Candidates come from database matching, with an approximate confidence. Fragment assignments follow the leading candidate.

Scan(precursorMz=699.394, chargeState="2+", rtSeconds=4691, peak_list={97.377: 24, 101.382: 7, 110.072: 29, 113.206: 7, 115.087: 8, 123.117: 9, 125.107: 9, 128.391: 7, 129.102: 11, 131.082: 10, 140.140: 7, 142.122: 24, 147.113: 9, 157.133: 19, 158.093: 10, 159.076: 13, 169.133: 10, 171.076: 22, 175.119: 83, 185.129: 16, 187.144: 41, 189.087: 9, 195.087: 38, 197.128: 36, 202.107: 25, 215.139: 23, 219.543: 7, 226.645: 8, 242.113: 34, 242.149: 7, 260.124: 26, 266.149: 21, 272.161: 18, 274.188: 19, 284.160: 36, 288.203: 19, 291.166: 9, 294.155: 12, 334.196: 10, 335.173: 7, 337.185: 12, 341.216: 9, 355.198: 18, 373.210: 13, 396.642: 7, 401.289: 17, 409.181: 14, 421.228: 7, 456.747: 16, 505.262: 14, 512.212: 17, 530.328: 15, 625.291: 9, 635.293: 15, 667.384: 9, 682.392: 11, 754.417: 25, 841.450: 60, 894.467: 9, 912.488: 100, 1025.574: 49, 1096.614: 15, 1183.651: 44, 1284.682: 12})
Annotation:
y1: 175.119
y2: 288.203
y3: 401.289
y4: 530.328
y5: 667.384
y6: 754.417
y7: 841.450
y7^2: 421.228
y8: 912.488
y8^2: 456.747
y9: 1025.574
y10: 1096.614
y11: 1183.651
y12: 1284.682
b2: 215.139
b4: 373.210
y1-17: 158.093
y8-18: 894.467
b2-18: 197.128
b3-18: 284.160
b4-18: 355.198
a2: 187.144
int SA-28: 131.082
int AL-28: 157.133
int SA: 159.076
int TS-18: 171.076
int AL: 185.129
int TS: 189.087
int TSA-18: 242.113
int TSA: 260.124
int SAL: 272.161
imm H: 110.072
Shortlist:
  ITSALASSHEILR - 0.99
Share of listed intensity explained: 68%
Backbone bonds with an ion: 12 of 12
Protein match: Flagellar associated protein (CHLRE_03g171900v5, A0A2K3DX53)
Residues: 334-346
Organism: Chlamydomonas reinhardtii

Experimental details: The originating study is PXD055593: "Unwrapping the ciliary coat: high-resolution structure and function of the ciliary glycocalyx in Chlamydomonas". This sample is of Chlamydomonas reinhardtii origin. Sample details: strain: M32; genotype: wild type; material: isolated cilia. Cleavage enzyme: trypsin. Which instrument and fragmentation? Q Exactive HF and HCD.